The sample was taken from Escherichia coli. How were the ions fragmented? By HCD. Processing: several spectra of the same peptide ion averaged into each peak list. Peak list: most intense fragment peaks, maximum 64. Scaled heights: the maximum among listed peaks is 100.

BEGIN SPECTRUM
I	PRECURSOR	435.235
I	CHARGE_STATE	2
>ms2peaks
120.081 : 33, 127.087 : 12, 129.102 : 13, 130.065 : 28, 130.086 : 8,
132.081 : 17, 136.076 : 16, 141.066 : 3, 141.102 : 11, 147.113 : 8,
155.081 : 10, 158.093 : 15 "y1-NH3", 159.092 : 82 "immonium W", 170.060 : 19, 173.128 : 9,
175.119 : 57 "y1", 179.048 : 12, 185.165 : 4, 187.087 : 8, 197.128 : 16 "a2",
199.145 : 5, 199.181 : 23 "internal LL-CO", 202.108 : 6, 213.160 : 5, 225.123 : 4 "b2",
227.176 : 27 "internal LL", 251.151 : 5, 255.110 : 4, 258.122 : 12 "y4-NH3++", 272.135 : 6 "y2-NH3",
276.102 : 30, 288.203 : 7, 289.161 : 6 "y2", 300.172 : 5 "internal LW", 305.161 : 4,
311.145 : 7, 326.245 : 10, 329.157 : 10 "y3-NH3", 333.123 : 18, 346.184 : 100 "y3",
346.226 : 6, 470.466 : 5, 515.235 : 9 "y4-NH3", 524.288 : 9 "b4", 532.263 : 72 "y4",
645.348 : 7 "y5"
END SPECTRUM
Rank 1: Q(-17.03)LLWGNR [0.99]
Calculated monoisotopic mass: 868.4555 Da
Intensity explained: 59%
Bonds covered: 5 of 6
From protein: 5-oxoprolinase subunit C (pxpC, P75745)
Protein's organism: Escherichia coli